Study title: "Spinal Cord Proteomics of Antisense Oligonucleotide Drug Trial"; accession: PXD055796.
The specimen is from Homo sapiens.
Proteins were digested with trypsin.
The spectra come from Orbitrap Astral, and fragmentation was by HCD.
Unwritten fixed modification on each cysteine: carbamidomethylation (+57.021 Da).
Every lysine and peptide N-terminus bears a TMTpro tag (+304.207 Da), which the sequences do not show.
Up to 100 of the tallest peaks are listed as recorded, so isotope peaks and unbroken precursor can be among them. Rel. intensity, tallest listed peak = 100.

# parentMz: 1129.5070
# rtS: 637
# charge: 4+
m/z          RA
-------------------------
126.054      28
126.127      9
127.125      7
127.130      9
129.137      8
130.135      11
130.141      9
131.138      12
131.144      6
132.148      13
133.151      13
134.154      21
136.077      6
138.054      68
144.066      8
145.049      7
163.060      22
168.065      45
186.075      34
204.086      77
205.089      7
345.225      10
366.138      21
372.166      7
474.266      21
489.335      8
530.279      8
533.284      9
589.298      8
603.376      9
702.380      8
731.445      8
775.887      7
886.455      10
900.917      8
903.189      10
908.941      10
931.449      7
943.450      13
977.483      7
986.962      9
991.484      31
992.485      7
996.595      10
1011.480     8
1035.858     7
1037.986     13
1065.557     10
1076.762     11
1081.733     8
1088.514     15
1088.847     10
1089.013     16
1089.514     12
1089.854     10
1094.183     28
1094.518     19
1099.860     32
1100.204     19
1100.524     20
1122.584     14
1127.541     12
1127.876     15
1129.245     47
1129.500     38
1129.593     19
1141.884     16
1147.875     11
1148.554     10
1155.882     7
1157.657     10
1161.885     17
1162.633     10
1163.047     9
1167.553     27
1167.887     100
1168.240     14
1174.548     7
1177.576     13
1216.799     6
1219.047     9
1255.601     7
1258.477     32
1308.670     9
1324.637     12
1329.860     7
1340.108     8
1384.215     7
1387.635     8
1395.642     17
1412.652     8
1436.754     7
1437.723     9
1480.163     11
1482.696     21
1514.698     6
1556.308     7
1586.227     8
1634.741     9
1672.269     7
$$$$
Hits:
1. AINQGNYGWQAGN(HexNAc2Hex5)HSAFWGMTLDEGIR with an M+1 precursor, probability 90%
Mods: an N-glycan of composition HexNAc2Hex5 on N13; Elemental formula: C186[13C]7H290N42[15N]2O78S; Theoretical neutral mass: 4512.9975 Da; Backbone bonds with an ion: 15 of 26; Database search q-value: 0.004; Protein match: Tubulointerstitial nephritis antigen-like (TINAGL1, Q9GZM7); Protein positions: 149-175; Residues the ladder does not order: A1-I2, G5-Y7, A11-H14, S15-A16, G19-T21, G25-R27
Ion assignments: 126.13 reporter ion; 127.13 reporter ion; 127.13 reporter ion; 129.14 reporter ion; 130.14 reporter ion; 130.14 reporter ion; 131.14 reporter ion; 131.14 reporter ion; 132.15 reporter ion; 133.15 reporter ion; 134.15 reporter ion; 136.08 immonium Y; 138.05 HexNAc fragment; 144.07 HexNAc fragment; 168.07 HexNAc-2H2O; 186.08 HexNAc-H2O; 204.09 HexNAc; 205.09 HexNAc iso1; 345.23 y3; 366.14 HexHexNAc; 372.17 internal GWQ; 474.27 y4; 489.34 b2; 589.30 y5; 603.38 b3; 702.38 y6; 731.45 b4; 931.45 y17^2+; 943.45 b15-NH3^2+; 986.96 y18-NH3^2+; 991.48 y9; 992.49 y9 iso1; 1065.56 b7; 1088.51 y19^2+; 1089.01 y19^2+ iso1; 1089.51 y19^2+ iso2; 1099.86 Y0^3+; 1122.58 b8; 1167.55 Y1^3+; 1167.89 Y1^3+ iso1; 1177.58 y10; 1308.67 b9; 1324.64 y11; 1412.65 b23^2+; 1482.70 y13